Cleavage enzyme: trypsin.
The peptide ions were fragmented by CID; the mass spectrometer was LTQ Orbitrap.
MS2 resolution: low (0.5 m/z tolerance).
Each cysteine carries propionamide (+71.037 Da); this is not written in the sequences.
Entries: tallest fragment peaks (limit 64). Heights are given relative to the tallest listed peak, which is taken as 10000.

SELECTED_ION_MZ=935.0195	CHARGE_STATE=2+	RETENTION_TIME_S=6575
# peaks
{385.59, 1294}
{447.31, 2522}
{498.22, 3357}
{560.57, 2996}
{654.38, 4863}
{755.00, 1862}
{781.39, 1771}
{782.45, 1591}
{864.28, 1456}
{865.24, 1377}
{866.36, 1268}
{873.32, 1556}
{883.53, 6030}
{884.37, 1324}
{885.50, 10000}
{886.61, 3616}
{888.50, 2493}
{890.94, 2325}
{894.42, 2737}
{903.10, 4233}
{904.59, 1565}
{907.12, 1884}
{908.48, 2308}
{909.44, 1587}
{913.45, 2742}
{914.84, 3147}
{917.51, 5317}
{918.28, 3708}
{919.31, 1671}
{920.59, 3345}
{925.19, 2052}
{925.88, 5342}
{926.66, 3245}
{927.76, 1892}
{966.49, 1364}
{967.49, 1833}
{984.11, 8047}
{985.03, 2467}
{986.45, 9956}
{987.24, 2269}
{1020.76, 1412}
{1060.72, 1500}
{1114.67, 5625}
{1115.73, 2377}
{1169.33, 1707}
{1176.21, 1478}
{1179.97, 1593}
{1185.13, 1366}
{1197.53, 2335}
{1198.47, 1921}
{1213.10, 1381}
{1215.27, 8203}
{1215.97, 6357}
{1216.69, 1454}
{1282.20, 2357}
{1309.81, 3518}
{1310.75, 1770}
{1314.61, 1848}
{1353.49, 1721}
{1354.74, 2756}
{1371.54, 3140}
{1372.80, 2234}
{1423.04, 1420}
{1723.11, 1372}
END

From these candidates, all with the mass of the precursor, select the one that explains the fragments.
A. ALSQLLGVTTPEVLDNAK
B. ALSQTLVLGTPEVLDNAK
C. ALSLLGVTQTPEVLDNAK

Answer: C

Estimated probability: 0.99
Peak annotations:
mz,ion
447.31,y4
498.22,b5
654.38,b7
883.53,b9
884.37,b9+i
885.50,y8
886.61,y8+i
925.88,prec-H2O(2+)
966.49,b10-H2O
967.49,b10-NH3
986.45,y9
1114.67,y10
1115.73,y10+i
1197.53,y11-H2O
1198.47,y11-H2O+i
1215.97,y11
1309.81,b13
1310.75,b13+i
1314.61,y12
1354.74,y13-NH3
1371.54,y13
1423.04,b14
1723.11,b17